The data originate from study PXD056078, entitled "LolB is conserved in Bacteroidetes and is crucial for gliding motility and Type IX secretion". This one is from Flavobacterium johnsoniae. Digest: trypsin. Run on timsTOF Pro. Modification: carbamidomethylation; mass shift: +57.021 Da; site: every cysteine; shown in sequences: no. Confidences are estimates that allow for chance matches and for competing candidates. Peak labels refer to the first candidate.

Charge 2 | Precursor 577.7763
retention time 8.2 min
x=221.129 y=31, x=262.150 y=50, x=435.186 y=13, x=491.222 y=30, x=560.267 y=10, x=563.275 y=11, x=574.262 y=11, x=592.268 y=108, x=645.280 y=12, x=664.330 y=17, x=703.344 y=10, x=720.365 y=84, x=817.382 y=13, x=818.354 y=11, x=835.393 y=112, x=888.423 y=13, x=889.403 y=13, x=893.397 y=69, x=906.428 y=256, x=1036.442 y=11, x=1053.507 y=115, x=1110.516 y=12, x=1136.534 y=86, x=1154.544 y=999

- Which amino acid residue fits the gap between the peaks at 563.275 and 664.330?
  Delta = 101.055; match: threonine (T) (residue mass 101.048).

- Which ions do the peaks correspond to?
  - y2 +SR, 262.150
- y4 +ND, 491.222
- y5 +T, 592.268
- y6 +K, 720.365
- y7 +D, 835.393
- y8 +A, 906.428
- y9 +F, 1053.507
- b4, 435.186
- b5 +K, 563.275
- b6 +T, 664.330
- b8 +ND, 893.397
- y5-H2O, 574.262
- y6-NH3, 703.344
- y7-H2O, 817.382
- y7-NH3, 818.354
- y8-H2O, 888.423
- y8-NH3, 889.403
- a2, 221.129
- prec, 1154.544

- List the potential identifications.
  TFADKTNDSR
Confidence: 0.99
Not ruled out: none